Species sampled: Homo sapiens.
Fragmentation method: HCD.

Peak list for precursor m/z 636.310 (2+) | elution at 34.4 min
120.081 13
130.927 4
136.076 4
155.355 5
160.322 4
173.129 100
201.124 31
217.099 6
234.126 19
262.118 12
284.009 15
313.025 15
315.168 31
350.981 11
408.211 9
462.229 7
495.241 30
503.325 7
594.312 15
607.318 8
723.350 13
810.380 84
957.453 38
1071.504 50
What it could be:
* SLNFSEVSSSSK (confidence 0.99)
Modified residues: none | Formula: C53H86N14O22 | Calculated monoisotopic mass: 1270.6041 Da | Matched intensity: 85% | Taxon: Homo sapiens | Measured neutral mass: 1270.605 Da | Order taken from the database: S1-L2, S9-K12
Assignments: y4 408.21, y5 495.24, y6 594.31, y7 723.35, y8 810.38, y9 957.45, y10 1071.50, b2 201.12, b3 315.17, b4 462.23, a2 173.13, internal-NF-CO 234.13, internal-NF 262.12, imm(F) 120.08